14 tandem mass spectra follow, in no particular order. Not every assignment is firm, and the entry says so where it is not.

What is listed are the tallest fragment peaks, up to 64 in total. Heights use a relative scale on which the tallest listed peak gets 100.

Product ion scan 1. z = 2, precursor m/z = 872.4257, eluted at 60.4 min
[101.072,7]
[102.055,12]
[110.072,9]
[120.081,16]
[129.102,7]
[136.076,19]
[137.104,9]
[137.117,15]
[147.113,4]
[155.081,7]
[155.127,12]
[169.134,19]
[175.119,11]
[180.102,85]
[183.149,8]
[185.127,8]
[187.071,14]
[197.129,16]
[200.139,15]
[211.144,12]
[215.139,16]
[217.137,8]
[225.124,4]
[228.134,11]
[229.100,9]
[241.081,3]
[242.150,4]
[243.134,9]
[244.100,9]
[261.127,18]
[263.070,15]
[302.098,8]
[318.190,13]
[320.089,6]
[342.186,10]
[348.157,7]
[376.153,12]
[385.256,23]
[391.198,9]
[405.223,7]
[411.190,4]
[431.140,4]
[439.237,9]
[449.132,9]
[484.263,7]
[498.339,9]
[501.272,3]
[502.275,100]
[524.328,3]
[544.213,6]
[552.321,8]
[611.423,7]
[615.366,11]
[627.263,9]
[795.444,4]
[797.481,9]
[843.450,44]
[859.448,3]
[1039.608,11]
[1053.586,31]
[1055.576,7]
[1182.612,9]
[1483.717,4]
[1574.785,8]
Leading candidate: LM(+15.99)DGEEPLPMLPSYK(+8.01) (confidence 0.99)
What each peak is:
imm E: 102.055
imm Y: 136.076
y(1)-H2O: 137.117
y(1): 155.127
b(2)-CH4SO: 197.129
b(2): 261.127
internal DGE: 302.098
y(2): 318.190
internal M(+15.99)DG: 320.089
internal LPM: 342.186
a(3): 348.157
b(3): 376.153
y(3): 405.223
internal DGEE: 431.140
internal PLPM: 439.237
internal M(+15.99)DGE: 449.132
y(4)-H2O: 484.263
y(4): 502.275
b(5)-H2O: 544.213
internal PLPML: 552.321
y(5): 615.366
b(6)-CH4SO: 627.263
y(7): 843.450
y(9): 1053.586
y(13): 1483.717

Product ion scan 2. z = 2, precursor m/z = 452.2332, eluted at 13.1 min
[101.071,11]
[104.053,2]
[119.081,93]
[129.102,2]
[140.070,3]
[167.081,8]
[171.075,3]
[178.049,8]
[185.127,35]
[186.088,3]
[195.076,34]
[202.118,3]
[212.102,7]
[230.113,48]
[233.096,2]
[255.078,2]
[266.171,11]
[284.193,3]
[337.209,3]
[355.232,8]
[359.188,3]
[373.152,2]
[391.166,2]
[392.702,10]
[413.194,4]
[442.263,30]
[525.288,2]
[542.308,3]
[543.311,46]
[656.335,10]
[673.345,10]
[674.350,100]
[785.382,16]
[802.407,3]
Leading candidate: TQMTSAVR(+10.01) (confidence 0.99)
What each peak is:
imm Q: 101.071
imm M: 104.053
y(1): 185.127
a(2): 202.118
b(2)-H2O: 212.102
b(2): 230.113
internal MT: 233.096
y(2): 284.193
y(3): 355.232
internal MTSA: 391.166
y(7)-H2O++: 392.702
y(4): 442.263
y(5): 543.311
y(6)-H2O: 656.335
y(6): 674.350
y(7)-NH3: 785.382
y(7): 802.407

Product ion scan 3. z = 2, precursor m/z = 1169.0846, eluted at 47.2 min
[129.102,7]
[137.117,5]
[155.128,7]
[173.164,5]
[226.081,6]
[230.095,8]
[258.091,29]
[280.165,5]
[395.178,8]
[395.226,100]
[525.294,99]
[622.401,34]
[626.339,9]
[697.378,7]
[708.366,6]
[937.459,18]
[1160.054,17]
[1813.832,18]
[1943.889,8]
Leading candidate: R(+10.01)LDPSEGTAPSYLENATPC(+57.02)IK(+8.01) (confidence 0.90)
What each peak is:
y(1)-H2O: 137.117
y(1): 155.128
internal PC(+57.02)-CO: 230.095
internal PC(+57.02): 258.091
b(3): 395.226
y(4): 525.294
y(5): 626.339
y(6): 697.378
b(9): 937.459

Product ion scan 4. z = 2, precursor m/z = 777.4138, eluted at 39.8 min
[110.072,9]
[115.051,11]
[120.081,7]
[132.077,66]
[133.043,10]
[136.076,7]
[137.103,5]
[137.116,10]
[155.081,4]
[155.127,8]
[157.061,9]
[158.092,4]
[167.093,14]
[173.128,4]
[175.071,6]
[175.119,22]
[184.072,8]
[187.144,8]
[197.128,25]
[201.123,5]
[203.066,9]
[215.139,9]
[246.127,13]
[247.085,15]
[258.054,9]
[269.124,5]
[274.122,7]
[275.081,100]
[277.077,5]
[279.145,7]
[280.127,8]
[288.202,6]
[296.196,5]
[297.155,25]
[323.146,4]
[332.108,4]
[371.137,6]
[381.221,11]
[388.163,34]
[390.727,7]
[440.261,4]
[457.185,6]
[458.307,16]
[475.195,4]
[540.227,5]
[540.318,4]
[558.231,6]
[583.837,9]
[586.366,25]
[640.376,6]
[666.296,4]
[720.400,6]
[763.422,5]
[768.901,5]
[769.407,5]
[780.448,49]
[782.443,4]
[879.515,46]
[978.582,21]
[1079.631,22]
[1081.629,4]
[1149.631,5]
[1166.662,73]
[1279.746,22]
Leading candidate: NC(+57.02)ISTVVH(+57.02)QGLIR (confidence 0.90)
What each peak is:
imm H: 110.072
imm C(cam): 133.043
y(1)-NH3: 158.092
internal IS-CO: 173.128
y(1): 175.119
internal IS: 201.123
internal C(+57.02)I-CO: 246.127
a(2): 247.085
b(2)-NH3: 258.054
internal C(+57.02)I: 274.122
b(2): 275.081
y(2): 288.202
internal H(+57.02)Q: 323.146
b(3)-NH3: 371.137
b(3): 388.163
y(6)++: 390.727
y(7)++: 440.261
b(4)-H2O: 457.185
y(4): 458.307
b(4): 475.195
y(9)++: 540.318
b(5)-H2O: 558.231
y(10)++: 583.837
y(5): 586.366
y(11)++: 640.376
y(6)-NH3: 763.422
parent-NH3++: 768.901
parent-NH3++ isotope: 769.407
y(6): 780.448
y(7): 879.515
y(8): 978.582
y(9): 1079.631
y(10)-NH3: 1149.631
y(10): 1166.662
y(11): 1279.746

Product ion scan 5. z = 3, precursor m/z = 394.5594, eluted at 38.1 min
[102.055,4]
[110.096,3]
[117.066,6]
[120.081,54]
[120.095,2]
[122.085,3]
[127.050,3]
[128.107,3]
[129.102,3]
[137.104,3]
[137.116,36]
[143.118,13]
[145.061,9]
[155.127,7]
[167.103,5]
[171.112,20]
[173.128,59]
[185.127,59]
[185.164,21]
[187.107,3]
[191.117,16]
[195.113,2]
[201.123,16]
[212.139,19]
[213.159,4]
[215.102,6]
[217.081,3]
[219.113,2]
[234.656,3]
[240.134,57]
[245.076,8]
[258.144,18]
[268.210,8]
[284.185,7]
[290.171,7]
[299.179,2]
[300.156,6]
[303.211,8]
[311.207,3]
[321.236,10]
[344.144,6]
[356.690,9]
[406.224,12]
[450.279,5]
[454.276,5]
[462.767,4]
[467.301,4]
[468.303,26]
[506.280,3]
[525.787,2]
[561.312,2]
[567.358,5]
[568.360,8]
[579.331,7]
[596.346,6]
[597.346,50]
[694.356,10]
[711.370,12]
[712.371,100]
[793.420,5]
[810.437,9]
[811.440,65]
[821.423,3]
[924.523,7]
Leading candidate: not identified

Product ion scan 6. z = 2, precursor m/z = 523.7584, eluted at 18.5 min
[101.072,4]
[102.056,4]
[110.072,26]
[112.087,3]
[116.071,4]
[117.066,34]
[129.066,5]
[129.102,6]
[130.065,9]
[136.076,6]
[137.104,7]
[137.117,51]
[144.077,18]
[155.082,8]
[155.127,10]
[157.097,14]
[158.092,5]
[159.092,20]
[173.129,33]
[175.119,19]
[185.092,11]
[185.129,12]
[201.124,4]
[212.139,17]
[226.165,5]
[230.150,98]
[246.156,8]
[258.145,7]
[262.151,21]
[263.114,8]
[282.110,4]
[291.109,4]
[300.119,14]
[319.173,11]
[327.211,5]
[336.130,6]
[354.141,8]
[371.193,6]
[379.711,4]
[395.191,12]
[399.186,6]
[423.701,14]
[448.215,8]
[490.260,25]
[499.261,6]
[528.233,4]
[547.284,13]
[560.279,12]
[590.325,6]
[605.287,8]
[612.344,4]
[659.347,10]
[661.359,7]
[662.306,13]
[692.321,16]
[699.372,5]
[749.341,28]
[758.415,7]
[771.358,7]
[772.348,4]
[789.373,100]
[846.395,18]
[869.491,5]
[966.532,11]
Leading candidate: (+57.02)-SLPSDVESR (confidence 0.50); alternatively SLPSDVE(+57.02)SR (confidence 0.15); alternatively something unlisted (confidence 0.35)
The fragments leave the site open.
What each peak is for the first candidate:
imm E: 102.056
imm R-NH3: 112.087
a(1): 117.066
internal PS-CO: 157.097
y(1)-NH3: 158.092
y(1): 175.119
internal PS: 185.092
a(2): 230.150
b(2): 258.145
y(2): 262.151
internal PSD-H2O: 282.110
internal PSD: 300.119
y(7)++: 395.191
internal PSDV: 399.186
y(4): 490.260
internal PSDVE: 528.233
y(5): 605.287
y(6): 692.321
y(7)-H2O: 771.358
y(7)-NH3: 772.348
y(7): 789.373

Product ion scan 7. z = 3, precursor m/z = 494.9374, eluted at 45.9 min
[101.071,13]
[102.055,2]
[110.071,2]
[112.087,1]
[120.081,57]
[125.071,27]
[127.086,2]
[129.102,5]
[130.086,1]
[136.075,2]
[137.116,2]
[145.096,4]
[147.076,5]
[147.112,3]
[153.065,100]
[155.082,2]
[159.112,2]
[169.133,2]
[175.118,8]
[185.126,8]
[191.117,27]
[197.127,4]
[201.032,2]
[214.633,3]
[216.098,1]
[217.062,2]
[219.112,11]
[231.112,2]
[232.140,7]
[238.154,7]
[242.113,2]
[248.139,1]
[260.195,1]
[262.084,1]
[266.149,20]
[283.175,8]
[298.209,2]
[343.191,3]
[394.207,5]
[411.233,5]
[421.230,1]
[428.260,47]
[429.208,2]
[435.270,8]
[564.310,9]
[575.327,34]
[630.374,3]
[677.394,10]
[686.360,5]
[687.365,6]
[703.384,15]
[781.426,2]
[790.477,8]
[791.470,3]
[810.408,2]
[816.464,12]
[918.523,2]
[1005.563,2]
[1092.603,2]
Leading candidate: AFATSSQLIEHIR(+10.01) (confidence 0.99)
What each peak is:
imm Q: 101.071
imm E: 102.055
imm H: 110.071
imm F: 120.081
y(1): 185.126
a(2): 191.117
b(2): 219.112
y(2): 298.209
y(3): 435.270
y(4): 564.310
y(5): 677.394
y(6): 790.477
y(8): 1005.563
y(9): 1092.603

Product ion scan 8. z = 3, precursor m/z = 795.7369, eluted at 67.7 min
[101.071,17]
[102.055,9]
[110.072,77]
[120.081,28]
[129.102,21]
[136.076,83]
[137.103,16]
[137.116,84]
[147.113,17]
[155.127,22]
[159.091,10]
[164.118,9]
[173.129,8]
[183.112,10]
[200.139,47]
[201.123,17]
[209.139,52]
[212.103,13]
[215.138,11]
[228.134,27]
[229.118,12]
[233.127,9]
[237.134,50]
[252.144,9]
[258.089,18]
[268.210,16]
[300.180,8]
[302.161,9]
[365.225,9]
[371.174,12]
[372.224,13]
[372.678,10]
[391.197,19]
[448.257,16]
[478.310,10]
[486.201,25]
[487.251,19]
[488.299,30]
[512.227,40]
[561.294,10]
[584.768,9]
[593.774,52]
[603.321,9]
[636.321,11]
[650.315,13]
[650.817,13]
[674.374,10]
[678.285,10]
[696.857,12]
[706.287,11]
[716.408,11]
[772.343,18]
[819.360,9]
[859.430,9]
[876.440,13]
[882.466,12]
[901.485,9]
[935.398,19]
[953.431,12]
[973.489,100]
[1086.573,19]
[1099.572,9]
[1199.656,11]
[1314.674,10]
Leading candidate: HVM(+15.99)QPYYK(+8.01)DILPC(+57.02)LDGYLK(+8.01) (confidence 0.99)
What each peak is:
imm Q: 101.071
imm H: 110.072
imm Y: 136.076
y(1)-H2O: 137.116
y(1): 155.127
internal DI-CO: 201.123
a(2): 209.139
internal DI: 229.118
b(2): 237.134
internal K(+8.01)D: 252.144
internal PC(+57.02): 258.089
y(2): 268.210
internal YK(+8.01): 300.180
y(5)++: 302.161
internal K(+8.01)DI: 365.225
internal LPC(+57.02): 371.174
internal K(+8.01)DIL: 478.310
internal PC(+57.02)LD: 486.201
y(8)++: 487.251
y(4): 488.299
b(4): 512.227
b(9)-H2O++: 584.768
b(9)++: 593.774
y(5): 603.321
b(10)++: 650.315
b(10)++ isotope: 650.817
internal PC(+57.02)LDGY: 706.287
y(6): 716.408
b(6): 772.343
y(7): 876.440
b(7): 935.398
y(8): 973.489
y(9): 1086.573
y(10): 1199.656
y(11): 1314.674

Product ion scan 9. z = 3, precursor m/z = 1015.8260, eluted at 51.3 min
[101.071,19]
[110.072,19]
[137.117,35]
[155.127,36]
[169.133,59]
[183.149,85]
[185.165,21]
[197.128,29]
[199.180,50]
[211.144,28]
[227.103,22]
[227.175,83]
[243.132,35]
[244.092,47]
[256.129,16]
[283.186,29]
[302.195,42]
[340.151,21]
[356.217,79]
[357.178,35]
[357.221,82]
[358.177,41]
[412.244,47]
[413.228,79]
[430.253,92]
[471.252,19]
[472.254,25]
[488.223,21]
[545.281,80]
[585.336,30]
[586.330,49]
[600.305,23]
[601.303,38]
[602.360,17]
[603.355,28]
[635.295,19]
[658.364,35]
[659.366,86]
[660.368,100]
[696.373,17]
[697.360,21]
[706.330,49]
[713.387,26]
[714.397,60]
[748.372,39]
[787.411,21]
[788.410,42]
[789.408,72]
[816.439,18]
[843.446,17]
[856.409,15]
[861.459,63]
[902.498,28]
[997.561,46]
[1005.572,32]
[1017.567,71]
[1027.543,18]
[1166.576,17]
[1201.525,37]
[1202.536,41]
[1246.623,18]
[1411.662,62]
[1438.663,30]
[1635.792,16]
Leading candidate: SSVSDAPVHITASGEPVPISEESEELDQK(+8.01) (confidence 0.60); alternatively something unlisted (confidence 0.40)
What each peak is:
imm Q: 101.071
imm H: 110.072
y(1)-H2O: 137.117
y(1): 155.127
b(3)-H2O: 256.129
y(2): 283.186
y(12)++: 706.330
y(7): 856.409
y(10): 1201.525
y(10) isotope: 1202.536
y(12): 1411.662
b(15): 1438.663

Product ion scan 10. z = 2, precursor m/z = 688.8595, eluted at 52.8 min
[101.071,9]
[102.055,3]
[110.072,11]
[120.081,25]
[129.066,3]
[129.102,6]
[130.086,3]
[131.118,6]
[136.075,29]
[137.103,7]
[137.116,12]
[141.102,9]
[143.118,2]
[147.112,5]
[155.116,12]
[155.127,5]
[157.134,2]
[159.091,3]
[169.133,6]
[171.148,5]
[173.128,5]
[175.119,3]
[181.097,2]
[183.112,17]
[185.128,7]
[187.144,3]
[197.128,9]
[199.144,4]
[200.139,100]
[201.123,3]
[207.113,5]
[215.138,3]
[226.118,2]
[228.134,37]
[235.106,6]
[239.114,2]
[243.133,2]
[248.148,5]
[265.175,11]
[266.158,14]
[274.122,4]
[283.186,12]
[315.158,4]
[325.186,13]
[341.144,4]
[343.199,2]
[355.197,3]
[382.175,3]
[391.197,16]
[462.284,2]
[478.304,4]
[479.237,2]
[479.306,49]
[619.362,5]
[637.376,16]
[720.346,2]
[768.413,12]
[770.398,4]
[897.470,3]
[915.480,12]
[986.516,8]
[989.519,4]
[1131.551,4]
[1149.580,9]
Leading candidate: NIYAFMGTPVQK(+8.01) (confidence 0.99)
What each peak is:
imm Q: 101.071
imm F: 120.081
imm Y: 136.075
y(1)-H2O: 137.116
y(1): 155.127
internal PV-CO: 169.133
internal PV: 197.128
a(2): 200.139
internal YA-CO: 207.113
b(2): 228.134
internal YA: 235.106
y(2)-H2O: 265.175
y(2)-NH3: 266.158
y(2): 283.186
internal PVQ: 325.186
internal GTPV: 355.197
internal YAF: 382.175
b(3): 391.197
y(4)-NH3: 462.284
y(4): 479.306
y(6)-H2O: 619.362
y(6): 637.376
y(7): 768.413
y(8)-H2O: 897.470
y(8): 915.480
y(9): 986.516
y(10): 1149.580

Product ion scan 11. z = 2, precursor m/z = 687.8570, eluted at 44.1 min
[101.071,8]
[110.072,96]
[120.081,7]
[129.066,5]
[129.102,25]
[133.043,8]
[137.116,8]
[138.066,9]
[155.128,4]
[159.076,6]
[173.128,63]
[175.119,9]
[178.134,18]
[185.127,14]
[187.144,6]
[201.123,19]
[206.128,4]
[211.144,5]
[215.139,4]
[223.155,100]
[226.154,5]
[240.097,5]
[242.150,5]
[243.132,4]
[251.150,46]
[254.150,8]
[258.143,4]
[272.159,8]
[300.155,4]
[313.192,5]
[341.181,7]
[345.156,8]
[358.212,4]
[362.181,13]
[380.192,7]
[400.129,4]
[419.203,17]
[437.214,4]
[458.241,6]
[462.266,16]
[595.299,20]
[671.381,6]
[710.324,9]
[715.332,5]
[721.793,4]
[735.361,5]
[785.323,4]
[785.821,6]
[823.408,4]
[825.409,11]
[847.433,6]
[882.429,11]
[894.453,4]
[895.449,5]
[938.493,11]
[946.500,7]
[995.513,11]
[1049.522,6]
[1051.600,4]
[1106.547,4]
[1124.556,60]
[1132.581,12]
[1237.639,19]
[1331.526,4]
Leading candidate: HIEIFTD(+57.02)LSSR (confidence 0.70); alternatively something unlisted (confidence 0.30)
What each peak is:
imm H: 110.072
imm F: 120.081
internal LS-CO: 173.128
y(1): 175.119
internal LS: 201.123
internal IE-CO: 215.139
a(2): 223.155
internal IE: 243.132
b(2): 251.150
b(3)-H2O: 362.181
b(3): 380.192
y(4): 462.266
y(6): 735.361
y(7): 882.429
y(8): 995.513
y(9)-H2O: 1106.547
y(9): 1124.556
y(10): 1237.639

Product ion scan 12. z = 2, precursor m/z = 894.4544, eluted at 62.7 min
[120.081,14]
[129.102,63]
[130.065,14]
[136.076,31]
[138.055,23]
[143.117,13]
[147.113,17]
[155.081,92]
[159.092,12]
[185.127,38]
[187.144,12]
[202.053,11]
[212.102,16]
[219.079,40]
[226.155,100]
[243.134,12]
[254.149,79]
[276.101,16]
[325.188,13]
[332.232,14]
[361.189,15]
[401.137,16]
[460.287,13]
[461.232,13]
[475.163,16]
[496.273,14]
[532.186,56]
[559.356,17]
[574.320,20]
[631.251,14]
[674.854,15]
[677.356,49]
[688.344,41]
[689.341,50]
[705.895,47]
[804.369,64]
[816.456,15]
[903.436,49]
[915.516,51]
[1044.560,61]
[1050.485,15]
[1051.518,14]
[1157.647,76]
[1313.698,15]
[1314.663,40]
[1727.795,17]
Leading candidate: C(+39.99)FSPGVIEVQEVQGKK (confidence 0.70); alternatively something unlisted (confidence 0.30)
What each peak is:
imm F: 120.081
y(1)-H2O: 129.102
y(1): 147.113
internal PGV: 254.149
y(3): 332.232
y(4): 460.287
b(4): 475.163
internal PGVIE: 496.273
b(5): 532.186
y(5): 559.356
b(6): 631.251
y(13)++: 705.895
y(7): 816.456
y(8): 915.516
y(9): 1044.560
y(10): 1157.647

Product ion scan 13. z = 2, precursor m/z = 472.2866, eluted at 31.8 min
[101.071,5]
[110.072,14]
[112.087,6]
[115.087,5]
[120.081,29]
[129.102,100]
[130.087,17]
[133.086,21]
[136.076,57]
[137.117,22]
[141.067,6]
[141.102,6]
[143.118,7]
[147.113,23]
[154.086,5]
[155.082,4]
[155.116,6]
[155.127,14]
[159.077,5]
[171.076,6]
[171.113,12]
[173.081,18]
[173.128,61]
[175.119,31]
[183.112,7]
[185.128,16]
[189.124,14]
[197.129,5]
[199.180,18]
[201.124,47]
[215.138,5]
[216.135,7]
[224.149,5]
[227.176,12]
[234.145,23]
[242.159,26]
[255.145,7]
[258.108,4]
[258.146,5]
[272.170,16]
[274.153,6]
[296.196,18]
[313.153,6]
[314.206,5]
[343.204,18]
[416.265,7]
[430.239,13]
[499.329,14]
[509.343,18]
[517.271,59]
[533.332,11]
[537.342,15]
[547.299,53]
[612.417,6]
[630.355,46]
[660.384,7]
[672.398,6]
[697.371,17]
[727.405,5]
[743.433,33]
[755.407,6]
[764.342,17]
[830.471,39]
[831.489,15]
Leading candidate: LSLLSSTSK(+8.01) (confidence 0.90)
What each peak is:
y(1)-H2O: 137.117
y(1): 155.127
a(2): 173.128
b(2)-H2O: 183.112
b(2): 201.124
y(2)-H2O: 224.149
y(2): 242.159
b(3)-H2O: 296.196
b(3): 314.206
y(3): 343.204
y(4): 430.239
y(5): 517.271
y(6): 630.355
y(7): 743.433
y(8): 830.471

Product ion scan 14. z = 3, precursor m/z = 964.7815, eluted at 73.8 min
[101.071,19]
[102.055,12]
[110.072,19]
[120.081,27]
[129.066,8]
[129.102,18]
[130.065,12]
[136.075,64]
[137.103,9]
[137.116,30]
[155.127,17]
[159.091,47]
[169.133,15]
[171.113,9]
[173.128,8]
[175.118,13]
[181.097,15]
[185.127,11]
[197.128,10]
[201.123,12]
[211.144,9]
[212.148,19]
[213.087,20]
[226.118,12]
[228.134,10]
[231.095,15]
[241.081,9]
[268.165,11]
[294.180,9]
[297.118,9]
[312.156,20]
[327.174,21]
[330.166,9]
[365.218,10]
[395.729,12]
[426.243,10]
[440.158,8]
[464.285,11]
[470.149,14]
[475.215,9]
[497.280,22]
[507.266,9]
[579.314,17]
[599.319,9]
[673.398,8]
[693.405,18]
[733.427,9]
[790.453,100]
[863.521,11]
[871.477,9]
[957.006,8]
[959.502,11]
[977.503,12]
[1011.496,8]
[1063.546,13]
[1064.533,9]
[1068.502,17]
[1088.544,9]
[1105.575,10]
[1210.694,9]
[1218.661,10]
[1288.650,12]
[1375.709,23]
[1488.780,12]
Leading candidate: EENDLGLFGYWQTEEYQPPVAVDGK(+8.01) (confidence 0.90)
What each peak is:
imm Q: 101.071
a(1): 102.055
imm F: 120.081
imm Y: 136.075
y(1)-H2O: 137.116
y(1): 155.127
imm W: 159.091
internal PV-CO: 169.133
internal LG: 171.113
internal PV: 197.128
y(2): 212.148
internal QP: 226.118
a(2): 231.095
b(2)-H2O: 241.081
internal PVA: 268.165
internal PPV: 294.180
y(3): 327.174
internal PPVA: 365.218
y(8)++: 395.729
y(4): 426.243
internal PPVAV: 464.285
b(4)-H2O: 470.149
y(5): 497.280
internal PPVAVD: 579.314
y(7): 693.405
y(8): 790.453

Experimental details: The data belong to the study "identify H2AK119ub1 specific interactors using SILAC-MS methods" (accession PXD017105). The sample is from Homo sapiens. The peptides result from digestion with trypsin. Instrument: Q Exactive (fragmentation by HCD).